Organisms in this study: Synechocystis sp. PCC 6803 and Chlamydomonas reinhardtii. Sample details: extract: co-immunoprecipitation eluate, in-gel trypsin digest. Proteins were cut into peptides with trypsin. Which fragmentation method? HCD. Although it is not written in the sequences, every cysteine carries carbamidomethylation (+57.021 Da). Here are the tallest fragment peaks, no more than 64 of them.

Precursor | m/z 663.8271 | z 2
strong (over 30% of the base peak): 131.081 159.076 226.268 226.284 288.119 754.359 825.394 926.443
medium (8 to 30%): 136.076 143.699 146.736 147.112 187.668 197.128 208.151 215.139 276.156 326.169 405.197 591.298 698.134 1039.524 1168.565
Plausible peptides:
- SAEITAYSVEEK (99%)
Formula: C57H91N13O23
Calculated monoisotopic mass: 1325.6351 Da
Matched intensity: 77%
Protein's organism: Chlamydomonas reinhardtii
Neutral mass: 1325.640 Da
Ions assigned:
y8	926.443
b2	159.076
b3	288.119
a2	131.081
y6	754.359
y7	825.394
y3	405.197
y5	591.298
int(IT)	215.139
y9	1039.524
y2	276.156
y10	1168.565
y1	147.112
imm Y	136.076
int(IT-H2O)	197.128